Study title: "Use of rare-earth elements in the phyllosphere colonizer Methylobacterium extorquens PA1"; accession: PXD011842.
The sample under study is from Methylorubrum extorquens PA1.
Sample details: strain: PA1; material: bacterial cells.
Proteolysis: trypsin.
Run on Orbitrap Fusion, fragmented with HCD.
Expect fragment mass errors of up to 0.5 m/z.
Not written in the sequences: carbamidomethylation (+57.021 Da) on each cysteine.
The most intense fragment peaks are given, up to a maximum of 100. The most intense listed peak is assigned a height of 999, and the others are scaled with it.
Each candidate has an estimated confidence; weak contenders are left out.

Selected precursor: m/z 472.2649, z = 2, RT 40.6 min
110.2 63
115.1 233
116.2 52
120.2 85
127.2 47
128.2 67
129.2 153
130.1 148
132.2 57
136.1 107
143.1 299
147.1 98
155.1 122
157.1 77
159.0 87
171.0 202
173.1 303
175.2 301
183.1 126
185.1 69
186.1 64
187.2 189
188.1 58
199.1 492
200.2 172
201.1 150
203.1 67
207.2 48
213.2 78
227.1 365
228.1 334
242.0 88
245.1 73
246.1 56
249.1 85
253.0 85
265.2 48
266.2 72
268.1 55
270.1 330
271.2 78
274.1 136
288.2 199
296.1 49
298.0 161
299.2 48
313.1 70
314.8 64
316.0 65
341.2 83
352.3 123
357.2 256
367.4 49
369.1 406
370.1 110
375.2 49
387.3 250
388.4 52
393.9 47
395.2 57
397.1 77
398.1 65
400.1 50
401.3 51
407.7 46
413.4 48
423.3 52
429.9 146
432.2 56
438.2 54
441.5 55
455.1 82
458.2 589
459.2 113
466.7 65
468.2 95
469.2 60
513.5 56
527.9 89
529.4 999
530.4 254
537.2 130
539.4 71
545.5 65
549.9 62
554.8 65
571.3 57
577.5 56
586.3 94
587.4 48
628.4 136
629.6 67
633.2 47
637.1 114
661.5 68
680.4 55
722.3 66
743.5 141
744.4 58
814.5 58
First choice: EADVAAVIR
Probability: 0.99
Modifications: none | Chemical formula: C40H70N12O14 | Precursor error: +1.9 ppm | Matched intensity: 33% | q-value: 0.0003 | Residues the ladder does not order: none
Assigned peaks:
m/z 175.2: y1
m/z 288.2: y2
m/z 387.3: y3
m/z 458.2: y4
m/z 529.4: y5
m/z 628.4: y6
m/z 743.5: y7
m/z 814.5: y8
m/z 201.1: b2
m/z 157.1: y1-H2O
m/z 183.1: b2-H2O
m/z 298.0: b3-H2O
m/z 468.2: b5-H2O
m/z 173.1: a2
m/z 388.4: y3+i
m/z 459.2: y4+i
m/z 530.4: y5+i
m/z 629.6: y6+i
m/z 744.4: y7+i